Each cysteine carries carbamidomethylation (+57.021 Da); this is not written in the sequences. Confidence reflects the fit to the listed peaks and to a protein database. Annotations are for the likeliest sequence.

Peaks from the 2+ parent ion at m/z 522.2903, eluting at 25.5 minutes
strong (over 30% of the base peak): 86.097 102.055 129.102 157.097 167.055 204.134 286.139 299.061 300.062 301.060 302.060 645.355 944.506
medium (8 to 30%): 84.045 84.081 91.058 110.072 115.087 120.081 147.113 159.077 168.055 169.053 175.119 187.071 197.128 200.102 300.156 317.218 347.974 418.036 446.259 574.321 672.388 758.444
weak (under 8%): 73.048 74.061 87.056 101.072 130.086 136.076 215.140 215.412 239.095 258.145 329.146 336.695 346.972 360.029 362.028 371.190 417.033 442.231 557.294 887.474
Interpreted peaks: {"imm(E-H2O)": 84.045, "imm(K-NH3)": 84.081, "imm(L/I)": 86.097, "imm(Q)": 101.072, "imm(E)": 102.055, "a2": 129.102, "y1-NH3": 130.086, "y1": 147.113, "b2": 157.097, "internal GE-CO": 159.077, "internal GE": 187.071, "internal AQ": 200.102, "y2": 204.134, "a3": 258.145, "b3": 286.139, "internal GEI": 300.156, "y3": 317.218, "internal AQE": 329.146, "internal QEL": 371.190, "internal EIAQ": 442.231, "y4": 446.259, "y5-NH3": 557.294, "y5": 574.321, "y6": 645.355, "y7": 758.444, "y8": 887.474, "y9": 944.506}
Proposed sequence: VGEIAQELGK
Confidence: 0.99
Formula: C45H78N12O16
Matched intensity: 60%
Bond coverage: 9 of 9
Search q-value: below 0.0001
Protein match: Tryptophan synthase beta chain (trpB, P12290)
Observed mass: 1042.566 Da
Stretches of unproven order: none

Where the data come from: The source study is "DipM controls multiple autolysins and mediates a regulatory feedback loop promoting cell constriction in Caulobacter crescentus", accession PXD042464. Organism(s): Caulobacter vibrioides. Experimental condition: strain: NA1000 derivative; material: cells; extract: anti-FLAG co-immunoprecipitation after formaldehyde crosslinking. Enzymatic digestion was performed using trypsin. How were the spectra acquired? On Q Exactive Plus, using HCD.